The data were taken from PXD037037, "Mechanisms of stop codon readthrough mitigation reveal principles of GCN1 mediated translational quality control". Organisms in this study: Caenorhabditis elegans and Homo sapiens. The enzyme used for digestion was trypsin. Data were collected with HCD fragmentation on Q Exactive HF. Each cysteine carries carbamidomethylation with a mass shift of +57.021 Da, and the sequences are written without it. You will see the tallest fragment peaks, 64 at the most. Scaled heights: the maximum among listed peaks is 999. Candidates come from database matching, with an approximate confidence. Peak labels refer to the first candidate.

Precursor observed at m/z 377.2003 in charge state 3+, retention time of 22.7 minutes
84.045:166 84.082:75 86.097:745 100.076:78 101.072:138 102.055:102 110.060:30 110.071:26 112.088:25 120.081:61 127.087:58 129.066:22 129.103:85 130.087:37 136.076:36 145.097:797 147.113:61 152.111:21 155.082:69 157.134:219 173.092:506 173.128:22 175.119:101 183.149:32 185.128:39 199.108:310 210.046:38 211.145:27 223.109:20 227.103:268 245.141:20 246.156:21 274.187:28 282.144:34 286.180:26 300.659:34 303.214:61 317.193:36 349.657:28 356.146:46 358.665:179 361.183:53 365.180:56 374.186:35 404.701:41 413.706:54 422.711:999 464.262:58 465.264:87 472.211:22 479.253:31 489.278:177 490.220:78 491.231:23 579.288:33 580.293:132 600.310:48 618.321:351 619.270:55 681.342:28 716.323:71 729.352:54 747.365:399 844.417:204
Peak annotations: 147.113 = y1, 303.214 = y2, 152.111 = y2^2, 489.278 = y4, 245.141 = y4^2, 618.321 = y5, 747.365 = y6, 374.186 = y6^2, 844.417 = y7, 422.711 = y7^2, 282.144 = y7^3, 479.253 = y8^2, 173.092 = b2, 129.103 = y1-H2O, 130.087 = y1-NH3, 600.310 = y5-H2O, 300.659 = y5-H2O^2, 729.352 = y6-H2O, 365.180 = y6-H2O^2, 413.706 = y7-H2O^2, 155.082 = b2-H2O, 145.097 = a2, 157.134 = internal AI-CO, 183.149 = internal IP-CO, 185.128 = internal AI, 199.108 = internal PE-CO, 211.145 = internal IP, 227.103 = internal PE, 356.146 = internal PEE, 84.045 = immonium E-H2O, 84.082 = immonium K-NH3, 86.097 = immonium L/I, 102.055 = immonium E, 112.088 = immonium R-NH3
Candidates:
#1 TAIPEEGERK (confidence 99%)
Monoisotopic mass: 1128.5775 Da
Precursor error: +1.4 ppm
Species: Caenorhabditis elegans
Precursor neutral mass: 1128.579 Da
Order not fixed by the main ion series: T1-A2, G7-E8